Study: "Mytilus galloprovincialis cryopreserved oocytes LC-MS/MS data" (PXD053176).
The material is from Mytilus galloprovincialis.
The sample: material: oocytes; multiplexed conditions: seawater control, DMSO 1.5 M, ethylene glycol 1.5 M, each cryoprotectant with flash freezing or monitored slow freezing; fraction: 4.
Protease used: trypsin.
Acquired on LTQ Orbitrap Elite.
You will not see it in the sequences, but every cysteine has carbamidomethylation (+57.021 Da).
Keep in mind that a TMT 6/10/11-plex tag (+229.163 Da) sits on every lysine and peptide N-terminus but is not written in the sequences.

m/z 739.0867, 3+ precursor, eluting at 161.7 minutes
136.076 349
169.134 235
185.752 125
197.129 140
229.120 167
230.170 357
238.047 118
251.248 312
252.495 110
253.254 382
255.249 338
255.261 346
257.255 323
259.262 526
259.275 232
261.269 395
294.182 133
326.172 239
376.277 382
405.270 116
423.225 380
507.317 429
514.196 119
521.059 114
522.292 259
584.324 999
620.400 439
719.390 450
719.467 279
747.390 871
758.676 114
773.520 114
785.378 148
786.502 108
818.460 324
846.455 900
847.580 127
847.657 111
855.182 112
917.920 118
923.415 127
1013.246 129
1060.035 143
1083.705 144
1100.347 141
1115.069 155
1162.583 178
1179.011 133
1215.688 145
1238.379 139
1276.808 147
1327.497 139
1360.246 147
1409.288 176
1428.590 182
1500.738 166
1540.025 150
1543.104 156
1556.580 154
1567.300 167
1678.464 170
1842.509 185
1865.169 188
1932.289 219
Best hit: GPAEYVPPVEVEVIMK
ID confidence: very likely
Chemical formula: C97[13C]8H169N19[15N]2O28S | Precursor mass error: +0.3 ppm | Bond coverage: 7 of 15 | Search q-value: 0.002 | Precursor neutral mass: 2214.238 Da
Peak annotations: 376.28 y1+ | 507.32 y2+ | 620.40 y3+ | 719.47 y4+ | 584.32 b4+ | 747.39 b5+ | 846.46 b6+ | 719.39 a5+ | 818.46 a6+ | 294.18 int. VPP | 326.17 int. PVE | 423.23 int. PPVE | 522.29 int. PPVEV | 136.08 Y immonium | 230.17 cleaved tag